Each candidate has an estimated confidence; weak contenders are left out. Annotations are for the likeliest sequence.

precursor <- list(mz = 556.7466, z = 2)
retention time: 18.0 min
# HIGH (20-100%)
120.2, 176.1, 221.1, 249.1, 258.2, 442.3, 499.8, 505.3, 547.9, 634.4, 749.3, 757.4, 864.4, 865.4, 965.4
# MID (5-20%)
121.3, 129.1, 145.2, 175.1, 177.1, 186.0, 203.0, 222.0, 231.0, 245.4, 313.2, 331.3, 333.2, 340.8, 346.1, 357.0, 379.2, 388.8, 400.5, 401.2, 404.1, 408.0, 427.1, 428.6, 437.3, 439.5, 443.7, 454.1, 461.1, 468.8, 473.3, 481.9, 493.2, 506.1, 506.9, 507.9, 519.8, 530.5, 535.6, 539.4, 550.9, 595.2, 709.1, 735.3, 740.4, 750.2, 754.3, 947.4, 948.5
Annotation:
mz,ion
175.1,y1
333.2,y3
505.3,y5
634.4,y6
749.3,y7
864.4,y8
965.4,y9
249.1,b2
947.4,y9-H2O
346.1,b3-H2O
461.1,b4-H2O
221.1,a2
547.9,precursor-H2O++
506.1,y5 13C
750.2,y7 13C
865.4,y8 13C
Peptide: FTDDETASAR - 99%
Mods: none
Chemical formula: C45H69N13O20
Explained intensity: 39%
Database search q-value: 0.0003
Neutral mass: 1111.479 Da
Residues the ladder does not order: T6-A7, S8-A9

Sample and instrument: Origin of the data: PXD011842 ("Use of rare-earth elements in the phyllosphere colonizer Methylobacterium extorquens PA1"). The material is from Methylorubrum extorquens PA1. Conditions of this sample: strain: PA1; material: bacterial cells. Protease for the digest: trypsin. Precursors were fragmented using HCD; instrument: Orbitrap Fusion. Fragment tolerance: 0.5 m/z.